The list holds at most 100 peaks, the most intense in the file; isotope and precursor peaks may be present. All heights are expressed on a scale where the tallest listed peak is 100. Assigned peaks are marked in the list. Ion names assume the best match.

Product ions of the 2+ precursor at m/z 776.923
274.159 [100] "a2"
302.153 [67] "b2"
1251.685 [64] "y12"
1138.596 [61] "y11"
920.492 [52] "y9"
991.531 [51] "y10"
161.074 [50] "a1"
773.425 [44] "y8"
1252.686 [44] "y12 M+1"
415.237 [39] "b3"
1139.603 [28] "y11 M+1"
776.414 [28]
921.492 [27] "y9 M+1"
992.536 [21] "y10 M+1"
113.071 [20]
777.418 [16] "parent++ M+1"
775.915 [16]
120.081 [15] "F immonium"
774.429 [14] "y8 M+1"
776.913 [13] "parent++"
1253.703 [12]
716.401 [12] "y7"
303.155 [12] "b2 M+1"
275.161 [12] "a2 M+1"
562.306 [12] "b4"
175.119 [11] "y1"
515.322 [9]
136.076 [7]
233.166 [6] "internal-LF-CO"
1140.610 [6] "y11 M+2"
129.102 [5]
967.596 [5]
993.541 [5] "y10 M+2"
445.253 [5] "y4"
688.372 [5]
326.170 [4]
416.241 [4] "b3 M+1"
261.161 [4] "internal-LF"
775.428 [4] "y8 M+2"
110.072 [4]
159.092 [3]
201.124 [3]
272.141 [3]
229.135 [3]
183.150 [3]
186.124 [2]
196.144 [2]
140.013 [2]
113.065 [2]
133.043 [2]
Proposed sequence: (cam)-MILFAFGSALAQAR
Confidence in the match: 45%
Lower-ranked matches: M(cam)ILFAFGSALAQAR [20%]
Same sequence; the site is what is uncertain.

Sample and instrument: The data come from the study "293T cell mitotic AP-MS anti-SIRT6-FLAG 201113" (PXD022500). The sample was obtained from Homo sapiens. The sample: strain: HEK293T; material: cells; treatment: paclitaxel (mitotic arrest); time: mitosis; medium: DMEM with 10% fetal bovine serum; extract: anti-FLAG immunoprecipitation, in-gel digest. The protease used was trypsin. Fragmentation by HCD; spectra measured on Q Exactive HF.